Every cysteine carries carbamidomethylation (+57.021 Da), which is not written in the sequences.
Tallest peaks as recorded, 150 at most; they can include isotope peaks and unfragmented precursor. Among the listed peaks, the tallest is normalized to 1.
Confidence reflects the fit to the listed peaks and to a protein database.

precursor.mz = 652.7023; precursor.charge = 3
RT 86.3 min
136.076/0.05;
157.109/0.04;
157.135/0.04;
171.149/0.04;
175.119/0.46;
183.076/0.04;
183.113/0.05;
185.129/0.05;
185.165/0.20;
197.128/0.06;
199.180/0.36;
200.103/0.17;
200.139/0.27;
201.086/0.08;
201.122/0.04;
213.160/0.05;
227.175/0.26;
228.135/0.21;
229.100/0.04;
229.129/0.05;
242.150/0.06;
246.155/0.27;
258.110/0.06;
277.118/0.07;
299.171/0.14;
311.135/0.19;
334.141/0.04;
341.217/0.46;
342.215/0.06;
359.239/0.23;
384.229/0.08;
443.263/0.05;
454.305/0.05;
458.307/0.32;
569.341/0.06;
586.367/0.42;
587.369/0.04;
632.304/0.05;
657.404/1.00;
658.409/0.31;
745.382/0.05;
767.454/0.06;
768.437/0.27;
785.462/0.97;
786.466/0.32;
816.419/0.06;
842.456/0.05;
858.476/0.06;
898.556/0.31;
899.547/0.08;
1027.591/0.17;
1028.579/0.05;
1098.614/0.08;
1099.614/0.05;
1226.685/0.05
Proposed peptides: {"ILNIFEGAAEIQAQVIAR": "99%"}
Mods: none
Formula: C88H146N24O26
Theoretical neutral mass: 1955.0840 Da
Precursor error: +0.5 ppm
Intensity explained: 86%
Precursor neutral mass: 1955.085 Da
Stretches of unproven order: F5-E6, G7-A8, E10-I11
Assigned peaks: 157.11 [y1-H2O], 157.14 [int IA-CO], 175.12 [y1], 183.08 [int AE-H2O], 185.13 [int IA], 185.17 [int VI-CO], 199.18 [a2], 200.10 [int QA], 200.14 [int LN-CO], 201.09 [int AE], 213.16 [int VI], 227.18 [b2], 228.14 [int LN], 229.13 [y2-NH3], 242.15 [int IQ], 246.16 [y2], 258.11 [int EGA], 277.12 [int FE], 299.17 [int AQV], 334.14 [int FEG], 341.22 [b3], 342.22 [y3-NH3], 359.24 [y3], 454.31 [b4], 458.31 [y4], 569.34 [y5-NH3], 586.37 [y5], 587.37 [y5 13C], 657.40 [y6], 658.41 [y6 13C], 768.44 [y7-NH3], 785.46 [y7], 786.47 [y7 13C], 858.48 [b8], 1027.59 [y9], 1098.61 [y10], 1099.61 [y10 13C], 1226.69 [y12]

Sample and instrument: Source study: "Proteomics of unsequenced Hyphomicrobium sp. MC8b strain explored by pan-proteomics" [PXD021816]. The biological source of the sample is Hyphomicrobium sp. MC8b. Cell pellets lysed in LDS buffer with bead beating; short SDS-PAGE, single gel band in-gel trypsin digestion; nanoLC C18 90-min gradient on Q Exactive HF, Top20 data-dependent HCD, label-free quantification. Sample details: strain: MC8b; material: cells; medium: mineral minimal medium; time: exponential phase; genome: PRJEB40967. Protease for the digest: trypsin. Tandem mass spectra were obtained on Q Exactive HF.